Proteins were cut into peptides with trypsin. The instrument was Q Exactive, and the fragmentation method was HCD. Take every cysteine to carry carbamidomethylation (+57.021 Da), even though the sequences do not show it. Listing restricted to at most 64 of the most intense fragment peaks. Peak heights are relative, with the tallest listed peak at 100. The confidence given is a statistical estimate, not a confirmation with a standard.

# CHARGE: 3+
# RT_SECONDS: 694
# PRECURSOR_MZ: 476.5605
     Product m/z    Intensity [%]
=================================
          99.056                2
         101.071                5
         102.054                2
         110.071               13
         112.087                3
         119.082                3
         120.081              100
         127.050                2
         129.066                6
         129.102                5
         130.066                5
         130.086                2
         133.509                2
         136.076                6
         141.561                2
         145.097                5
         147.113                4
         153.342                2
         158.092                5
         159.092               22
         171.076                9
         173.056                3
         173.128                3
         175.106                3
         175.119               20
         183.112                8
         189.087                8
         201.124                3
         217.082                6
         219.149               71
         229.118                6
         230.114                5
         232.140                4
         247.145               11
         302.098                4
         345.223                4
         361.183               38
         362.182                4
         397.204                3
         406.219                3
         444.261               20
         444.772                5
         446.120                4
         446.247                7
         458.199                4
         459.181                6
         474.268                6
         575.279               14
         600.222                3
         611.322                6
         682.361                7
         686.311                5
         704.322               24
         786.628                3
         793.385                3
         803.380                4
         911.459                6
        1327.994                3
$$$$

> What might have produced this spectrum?
1. TDGGWTQAHEIGR - 0.99

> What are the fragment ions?
101.07 imm. Q; 102.05 imm. E; 110.07 imm. H; 112.09 imm. R-NH3; 158.09 y1-NH3; 159.09 imm. W; 175.12 y1; 189.09 a2; 217.08 b2; 232.14 y2; 345.22 y3; 397.20 y7-NH3^2; 474.27 y4; 611.32 y5; 682.36 y6; 793.39 y7-NH3; 911.46 y8

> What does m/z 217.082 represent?
m/z 217.082 is assigned as b2, that is, the first 2 residues (TD), charge 1+.

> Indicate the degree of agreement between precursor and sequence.
The m/z calculates to 476.5603, so the error is +0.5 ppm.

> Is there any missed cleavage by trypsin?
Missed sites: 0.